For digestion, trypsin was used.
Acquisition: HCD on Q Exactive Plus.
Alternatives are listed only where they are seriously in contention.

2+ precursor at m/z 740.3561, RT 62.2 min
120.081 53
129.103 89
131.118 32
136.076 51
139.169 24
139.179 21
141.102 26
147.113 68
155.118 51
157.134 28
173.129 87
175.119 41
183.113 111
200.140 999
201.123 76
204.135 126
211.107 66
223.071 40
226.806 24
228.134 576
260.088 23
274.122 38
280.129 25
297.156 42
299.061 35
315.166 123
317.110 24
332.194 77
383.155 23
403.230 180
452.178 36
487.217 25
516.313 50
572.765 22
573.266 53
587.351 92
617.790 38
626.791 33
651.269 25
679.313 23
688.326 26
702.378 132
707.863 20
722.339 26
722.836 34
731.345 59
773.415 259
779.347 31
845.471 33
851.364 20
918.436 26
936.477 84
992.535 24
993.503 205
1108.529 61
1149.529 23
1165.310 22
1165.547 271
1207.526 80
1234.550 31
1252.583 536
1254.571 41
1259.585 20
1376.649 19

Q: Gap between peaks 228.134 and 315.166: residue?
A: The gap amounts to 87.032; the matching residue is serine (S) at residue mass 87.032.

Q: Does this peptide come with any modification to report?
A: Nope.

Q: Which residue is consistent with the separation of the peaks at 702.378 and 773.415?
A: Difference 71.037, in line with alanine (A) (residue mass 71.037).

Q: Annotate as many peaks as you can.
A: 147.11: y1 +K; 204.14: y2 +G; 332.19: y3 +Q; 403.23: y4 +A; 516.31: y5 +L; 587.35: y6 +A; 702.38: y7 +D; 773.42: y8 +A; 936.48: y9 +Y; 993.50: y10 +G; 1108.53: y11 +D; 1165.55: y12 +G; 1252.58: y13 +S; 626.79: y13++; 228.13: b2 +NL; 315.17: b3 +S; 487.22: b5 +GD; 129.10: y1-H2O; 617.79: y13-H2O++; 211.11: b2-NH3; 297.16: b3-H2O; 200.14: a2; 173.13: int(LS-CO); 183.11: int(LS-H2O); 201.12: int(LS); 260.09: int(SGD); 317.11: int(SGDG); 136.08: imm(Y)

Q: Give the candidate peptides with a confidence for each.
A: NLSGDGYADALAQGK
Confidence: 99%

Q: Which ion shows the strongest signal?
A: The ion a2 gives the peak at m/z 200.140; it corresponds to the first 2 residues (NL), charge 1+, minus CO.